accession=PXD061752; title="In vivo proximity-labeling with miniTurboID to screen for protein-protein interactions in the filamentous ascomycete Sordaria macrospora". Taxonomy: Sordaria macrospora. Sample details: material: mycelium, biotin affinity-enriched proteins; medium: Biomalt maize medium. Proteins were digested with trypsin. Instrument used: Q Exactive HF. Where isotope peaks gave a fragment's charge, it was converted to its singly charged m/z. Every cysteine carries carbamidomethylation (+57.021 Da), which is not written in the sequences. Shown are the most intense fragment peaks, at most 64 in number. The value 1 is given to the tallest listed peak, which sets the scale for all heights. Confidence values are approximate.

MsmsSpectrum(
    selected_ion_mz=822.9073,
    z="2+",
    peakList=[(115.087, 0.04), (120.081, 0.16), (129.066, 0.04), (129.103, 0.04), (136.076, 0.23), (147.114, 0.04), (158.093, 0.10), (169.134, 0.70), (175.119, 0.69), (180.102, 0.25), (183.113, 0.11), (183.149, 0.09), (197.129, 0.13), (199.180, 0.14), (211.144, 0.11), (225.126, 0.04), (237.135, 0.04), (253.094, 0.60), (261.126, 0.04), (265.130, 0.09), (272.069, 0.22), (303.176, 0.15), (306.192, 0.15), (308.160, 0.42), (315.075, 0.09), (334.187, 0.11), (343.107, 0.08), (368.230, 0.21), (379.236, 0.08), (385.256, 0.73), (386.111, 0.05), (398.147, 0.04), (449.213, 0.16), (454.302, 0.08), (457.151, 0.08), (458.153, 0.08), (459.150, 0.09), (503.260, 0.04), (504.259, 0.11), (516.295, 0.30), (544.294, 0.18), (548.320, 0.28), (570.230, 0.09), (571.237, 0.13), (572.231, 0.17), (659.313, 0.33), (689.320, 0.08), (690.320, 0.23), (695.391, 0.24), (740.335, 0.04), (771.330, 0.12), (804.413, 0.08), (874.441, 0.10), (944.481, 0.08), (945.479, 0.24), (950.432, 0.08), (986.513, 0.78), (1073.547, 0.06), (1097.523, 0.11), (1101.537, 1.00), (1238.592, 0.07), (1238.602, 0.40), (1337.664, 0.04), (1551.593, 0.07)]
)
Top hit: (pyro)-QVPVHDYQFYPLR (prob. 0.90)
Mass error: -5.8 ppm; Intensity explained: 68%; Residues whose order the peaks leave open: Q1-P3, Y7-Q8, P11-L12
Assignments:
* 120.081 = immonium F
* 136.076 = immonium Y
* 158.093 = y1-NH3
* 169.134 = VP-CO internal
* 175.119 = y1
* 183.113 = a2
* 183.149 = PL-CO internal
* 197.129 = VP internal
* 211.144 = PL internal
* 237.135 = VH internal
* 253.094 = HD internal
* 261.126 = YP internal
* 308.160 = b3
* 334.187 = PVH internal
* 368.230 = y3-NH3
* 385.256 = y3
* 449.213 = PVHD internal
* 516.295 = a5
* 544.294 = b5
* 548.320 = y4
* 659.313 = b6
* 695.391 = y5
* 740.335 = PVHDYQ internal
* 950.432 = b8
* 986.513 = y7
* 1097.523 = b9
* 1101.537 = y8
* 1238.592 = y9
* 1337.664 = y10